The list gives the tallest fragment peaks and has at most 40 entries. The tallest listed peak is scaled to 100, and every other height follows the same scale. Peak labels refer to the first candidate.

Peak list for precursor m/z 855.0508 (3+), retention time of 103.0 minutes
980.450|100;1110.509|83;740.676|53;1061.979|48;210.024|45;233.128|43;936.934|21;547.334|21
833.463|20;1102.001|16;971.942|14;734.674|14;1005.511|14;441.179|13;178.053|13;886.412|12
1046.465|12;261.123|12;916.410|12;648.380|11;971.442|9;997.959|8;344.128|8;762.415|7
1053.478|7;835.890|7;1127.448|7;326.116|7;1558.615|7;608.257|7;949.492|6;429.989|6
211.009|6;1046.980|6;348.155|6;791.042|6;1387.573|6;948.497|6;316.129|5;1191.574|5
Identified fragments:
547.334,y(4)
648.380,y(5) +T
833.463,y(7) +AN
948.497,y(8) +D
1005.511,y(9) +G
1191.574,y(11) +GE
835.890,y(14)++ +RYC[Carbamidomethyl]
886.412,y(15)++ +T
936.934,y(16)++ +T
980.450,y(17)++ +S
1061.979,y(18)++ +Y
1110.509,y(19)++ +P
740.676,y(19)+++
344.128,b(3) +C[Pyro-carbamidomethyl]SL
441.179,b(4) +P
1558.615,b(13)
971.442,y(17)-H2O++
971.942,y(17)-NH3++
1053.478,y(18)-NH3++
1102.001,y(19)-NH3++
326.116,b(3)-H2O
316.129,a(3)
233.128,int(PY-CO)
261.123,int(PY)
348.155,int(PYS)
949.492,y(8) M+1
Ranked matches: {"C[Pyro-carbamidomethyl]SLPYSTTRYC[Carbamidomethyl]GEGDANTPFRK": "70%"}
Neutral mass: 2562.131 Da

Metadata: The study's record names Leishmania tarentolae and Trypanosoma cruzi cruzi. Protein cleavage by trypsin. Instrument | Q Exactive.